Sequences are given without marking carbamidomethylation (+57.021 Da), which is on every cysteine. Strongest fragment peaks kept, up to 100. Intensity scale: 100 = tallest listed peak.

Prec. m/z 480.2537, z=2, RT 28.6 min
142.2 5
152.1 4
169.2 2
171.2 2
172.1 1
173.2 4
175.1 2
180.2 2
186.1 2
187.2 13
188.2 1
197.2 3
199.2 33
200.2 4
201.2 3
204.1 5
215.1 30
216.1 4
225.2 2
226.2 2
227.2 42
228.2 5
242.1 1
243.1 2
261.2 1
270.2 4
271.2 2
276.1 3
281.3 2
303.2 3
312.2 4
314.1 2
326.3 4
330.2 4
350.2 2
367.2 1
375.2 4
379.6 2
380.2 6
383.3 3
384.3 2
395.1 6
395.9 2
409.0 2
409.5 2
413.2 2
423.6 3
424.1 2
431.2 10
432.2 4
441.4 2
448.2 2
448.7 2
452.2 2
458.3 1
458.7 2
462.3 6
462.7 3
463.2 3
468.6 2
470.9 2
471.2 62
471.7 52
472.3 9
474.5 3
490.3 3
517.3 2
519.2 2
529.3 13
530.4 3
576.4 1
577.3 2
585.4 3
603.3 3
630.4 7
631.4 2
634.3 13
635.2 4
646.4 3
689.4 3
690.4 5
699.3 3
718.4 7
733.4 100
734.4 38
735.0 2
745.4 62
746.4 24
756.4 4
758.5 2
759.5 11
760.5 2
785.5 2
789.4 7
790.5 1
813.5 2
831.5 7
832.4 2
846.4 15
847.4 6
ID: LTDTPEVGK
Match confidence: 99%
Close rivals: none
Modifications: none | Formula: C41H70N10O16 | Theoretical neutral mass: 958.4971 Da | Share of listed intensity explained: 35% | Backbone bonds with an ion: 6 of 8 | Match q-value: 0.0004 | Source protein: Adenylyl cyclase-associated protein (AB1Y20_016972, A0AB34ICX8) | Residues whose order the peaks leave open: P5-E6, G8-K9
Peak identities:
471.2 parent-H2O++
745.4 y7
215.1 b2
746.4 y7 13C
846.4 y8
529.3 y5
187.2 a2
431.2 b4
630.4 y6
847.4 y8 13C
204.1 y2
756.4 b7
312.2 b3-H2O
432.2 b4 13C
330.2 b3
303.2 y3
197.2 b2-H2O
530.4 y5 13C
631.4 y6 13C

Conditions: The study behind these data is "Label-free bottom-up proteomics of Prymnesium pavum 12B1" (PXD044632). The biological material was derived from Prymnesium parvum. Experimental condition: strain: 12B1; material: lyophilized cell pellet; extract: tryptic peptides (urea/SDS lysate). Proteins were digested with trypsin. Recorded with CID fragmentation (instrument: Orbitrap Fusion). Fragment tolerance: 0.5 m/z.